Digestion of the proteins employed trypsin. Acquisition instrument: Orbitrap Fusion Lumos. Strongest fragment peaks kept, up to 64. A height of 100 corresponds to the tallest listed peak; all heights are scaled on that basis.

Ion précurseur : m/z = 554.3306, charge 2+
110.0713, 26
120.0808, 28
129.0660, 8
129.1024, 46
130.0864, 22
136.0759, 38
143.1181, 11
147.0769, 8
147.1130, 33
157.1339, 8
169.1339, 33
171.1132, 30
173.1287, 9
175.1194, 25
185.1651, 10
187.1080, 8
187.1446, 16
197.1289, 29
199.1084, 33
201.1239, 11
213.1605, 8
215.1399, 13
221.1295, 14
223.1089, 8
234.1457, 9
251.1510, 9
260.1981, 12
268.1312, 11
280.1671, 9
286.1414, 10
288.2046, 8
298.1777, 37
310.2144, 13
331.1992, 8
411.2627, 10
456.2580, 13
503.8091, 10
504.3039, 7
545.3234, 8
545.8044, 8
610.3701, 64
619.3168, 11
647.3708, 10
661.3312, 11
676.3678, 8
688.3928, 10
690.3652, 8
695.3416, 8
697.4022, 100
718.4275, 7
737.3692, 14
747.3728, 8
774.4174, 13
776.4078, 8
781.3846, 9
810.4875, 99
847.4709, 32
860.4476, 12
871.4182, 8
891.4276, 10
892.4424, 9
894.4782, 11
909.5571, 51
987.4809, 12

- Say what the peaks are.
  697.4022 y(6), 810.4875 y(7), 610.3701 y(5), 909.5571 y(8), 298.1777 b(3), 199.1084 b(2), 171.1132 a(2), 310.2144 internal PVL, 411.2627 b(4), 503.8091 y(9)²⁺, 280.1671 b(3)-H2O, 545.3234 parent-H2O²⁺

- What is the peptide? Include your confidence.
  TPVLSPQRPL (confidence 99%)

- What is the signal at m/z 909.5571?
  The peak at m/z 909.5571 belongs to y(8), i.e. the last 8 residues (VLSPQRPL), charge 1+.

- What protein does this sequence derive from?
  Synapsin-2 (SYN2, A0A6J2C8F8), residues 426 to 435.

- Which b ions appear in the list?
  b2, b3 and b4.